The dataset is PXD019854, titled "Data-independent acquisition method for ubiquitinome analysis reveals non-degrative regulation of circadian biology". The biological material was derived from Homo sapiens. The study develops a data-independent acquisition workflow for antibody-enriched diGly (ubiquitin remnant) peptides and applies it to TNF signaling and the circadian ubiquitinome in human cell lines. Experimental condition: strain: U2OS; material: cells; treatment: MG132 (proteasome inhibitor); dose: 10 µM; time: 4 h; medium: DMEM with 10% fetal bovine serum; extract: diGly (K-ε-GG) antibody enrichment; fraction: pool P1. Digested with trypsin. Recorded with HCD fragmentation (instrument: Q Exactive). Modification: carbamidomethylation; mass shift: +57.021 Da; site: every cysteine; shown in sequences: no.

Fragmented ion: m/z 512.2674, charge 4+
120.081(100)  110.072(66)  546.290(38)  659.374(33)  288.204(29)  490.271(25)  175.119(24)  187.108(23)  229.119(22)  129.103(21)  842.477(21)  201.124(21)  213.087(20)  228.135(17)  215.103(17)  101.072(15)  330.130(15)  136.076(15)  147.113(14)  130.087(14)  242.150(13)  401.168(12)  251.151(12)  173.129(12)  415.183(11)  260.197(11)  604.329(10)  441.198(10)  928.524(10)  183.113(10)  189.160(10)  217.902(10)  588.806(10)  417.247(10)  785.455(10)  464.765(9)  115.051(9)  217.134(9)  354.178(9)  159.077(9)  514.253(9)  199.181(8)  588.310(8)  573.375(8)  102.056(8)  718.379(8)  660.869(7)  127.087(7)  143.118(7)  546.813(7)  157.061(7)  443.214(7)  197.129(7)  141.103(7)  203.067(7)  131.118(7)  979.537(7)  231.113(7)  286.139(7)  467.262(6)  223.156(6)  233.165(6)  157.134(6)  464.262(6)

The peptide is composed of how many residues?
Residues: 18.

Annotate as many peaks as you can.
y1 +K: 147.113
y2 +L: 260.197
y4 +AK(gg): 573.375
y6 +PD: 785.455
y7 +G: 842.477
y8 +H: 979.537
y8^2+: 490.271
y9^2+ +I: 546.813
y10^2+ +D: 604.329
y11^2+ +I: 660.869
y12^2+ +D: 718.379
b2 +ID: 229.119
b4 +VD: 443.214
b5 +A: 514.253
y1-18: 129.103
y1-17: 130.087
a2: 201.124
int(VDA): 286.139
int(DVD): 330.130
int(DVDA): 401.168
int(PDID): 441.198
H immonium: 110.072

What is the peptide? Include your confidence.
IDVDAPDIDIHGPDAK(gg)LK
Confidence: near certain

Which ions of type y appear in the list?
y1, y2, y4, y6, y7, y8, y9, y10, y11 and y12.

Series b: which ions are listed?
b2, b4 and b5.

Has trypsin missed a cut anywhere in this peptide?
Count: 0.